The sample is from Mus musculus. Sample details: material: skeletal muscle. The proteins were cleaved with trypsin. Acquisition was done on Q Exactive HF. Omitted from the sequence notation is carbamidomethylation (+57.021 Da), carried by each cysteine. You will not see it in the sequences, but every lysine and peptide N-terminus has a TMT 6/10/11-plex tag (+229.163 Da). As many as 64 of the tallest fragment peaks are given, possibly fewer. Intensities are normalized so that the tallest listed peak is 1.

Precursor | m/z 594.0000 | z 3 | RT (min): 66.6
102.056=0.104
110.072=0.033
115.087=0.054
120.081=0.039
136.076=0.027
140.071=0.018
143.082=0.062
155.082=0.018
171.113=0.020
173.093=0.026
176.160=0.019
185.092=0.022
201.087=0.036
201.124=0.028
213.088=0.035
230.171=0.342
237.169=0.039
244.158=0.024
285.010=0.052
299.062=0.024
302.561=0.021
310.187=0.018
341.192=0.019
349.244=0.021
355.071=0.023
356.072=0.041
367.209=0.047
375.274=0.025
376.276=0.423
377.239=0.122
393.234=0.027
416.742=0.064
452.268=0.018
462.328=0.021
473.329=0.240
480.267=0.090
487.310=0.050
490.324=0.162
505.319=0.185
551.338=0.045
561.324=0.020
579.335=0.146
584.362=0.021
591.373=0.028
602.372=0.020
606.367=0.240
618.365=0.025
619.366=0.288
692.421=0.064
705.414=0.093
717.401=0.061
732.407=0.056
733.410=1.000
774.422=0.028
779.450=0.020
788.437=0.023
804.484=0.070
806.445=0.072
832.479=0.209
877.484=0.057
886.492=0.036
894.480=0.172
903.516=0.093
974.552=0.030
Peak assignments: y1 376.276, y2 505.319, y3 606.367, y5 806.445, y6 877.484, b1 377.239, b2 490.324, b3 619.366, b4 733.410, b5 832.479, b6 903.516, b7 974.552, y2-H2O 487.310, y2-H2O(2+) 244.158, y4-H2O 717.401, y5-H2O 788.437, b6-NH3 886.492, a1 349.244, a2 462.328, a3 591.373, a4 705.414, a5 804.484, int. AA-CO 115.087, int. AA 143.082, int. VA 171.113, int. AE-CO 173.093, int. AE 201.087, immonium E 102.056, immonium F 120.081, intact tag 230.171
Peptide matches: {"FLENVAAAETEK": "90%"}
Theoretical neutral mass: 1778.9820 Da
Matched intensity: 72%
Bond coverage: 10 of 11
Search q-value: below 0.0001
Protein match: FH1/FH2 domain-containing protein 1 (Fhod1, Q6P9Q4)
Species: Mus musculus